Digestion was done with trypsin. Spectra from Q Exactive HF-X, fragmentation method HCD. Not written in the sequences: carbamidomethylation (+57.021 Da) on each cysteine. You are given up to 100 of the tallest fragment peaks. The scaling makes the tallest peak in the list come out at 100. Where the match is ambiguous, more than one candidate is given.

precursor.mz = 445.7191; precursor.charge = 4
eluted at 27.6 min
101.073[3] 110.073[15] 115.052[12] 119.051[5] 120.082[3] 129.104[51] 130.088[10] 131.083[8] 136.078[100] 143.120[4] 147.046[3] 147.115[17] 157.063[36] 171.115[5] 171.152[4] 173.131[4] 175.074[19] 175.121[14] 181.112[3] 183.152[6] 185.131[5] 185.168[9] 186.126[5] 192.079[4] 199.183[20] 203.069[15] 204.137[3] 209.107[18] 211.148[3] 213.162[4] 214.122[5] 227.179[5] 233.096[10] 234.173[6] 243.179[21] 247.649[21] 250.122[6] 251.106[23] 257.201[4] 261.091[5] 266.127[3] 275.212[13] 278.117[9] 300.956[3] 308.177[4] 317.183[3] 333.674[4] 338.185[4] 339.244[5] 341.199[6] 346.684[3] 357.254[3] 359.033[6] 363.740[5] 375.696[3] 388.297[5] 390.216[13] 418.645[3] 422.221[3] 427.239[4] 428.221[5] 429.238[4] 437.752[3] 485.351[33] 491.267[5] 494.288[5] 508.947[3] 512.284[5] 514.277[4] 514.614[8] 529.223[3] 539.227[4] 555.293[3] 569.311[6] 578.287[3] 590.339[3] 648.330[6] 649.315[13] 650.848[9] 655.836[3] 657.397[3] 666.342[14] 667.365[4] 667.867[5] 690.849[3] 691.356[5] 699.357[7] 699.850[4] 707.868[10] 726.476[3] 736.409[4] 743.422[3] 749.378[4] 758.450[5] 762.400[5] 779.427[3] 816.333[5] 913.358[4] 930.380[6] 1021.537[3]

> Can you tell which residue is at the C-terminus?
Lysine, symbol K.

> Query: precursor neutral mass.
Multiplying (m/z − 1.00728) by 4 gives a neutral mass of 1778.847 Da.

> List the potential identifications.
SDYNYNHQTGDPIKK
Reliability: confident

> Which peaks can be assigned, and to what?
136.078 (imm Y), 129.104 (y1-H2O+), 485.351 (y4+), 243.179 (y4++), 175.074 (a2+), 147.115 (y1+), 203.069 (b2+), 110.073 (imm H), 275.212 (y2+), 707.868 (y12++), 130.088 (y1-NH3+), 650.848 (y11++), 699.357 (y12-NH3++), 569.311 (y10++), 388.297 (y3+), 758.450 (y7+), 512.284 (y9++), 339.244 (int PIK), 257.201 (y2-H2O+), 101.073 (imm Q), 657.397 (y6+), 529.223 (int NYNH)

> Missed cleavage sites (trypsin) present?
Count: 1. Location: after K14.

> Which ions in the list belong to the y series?
y1, y2, y3, y4, y6, y7, y9, y10, y11 and y12.

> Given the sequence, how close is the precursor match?
That is an error of +14.0 ppm, since the calculated m/z is 445.7129.

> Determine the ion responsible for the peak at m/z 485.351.
m/z 485.351 = y4+; the last 4 residues (PIKK), charge 1+.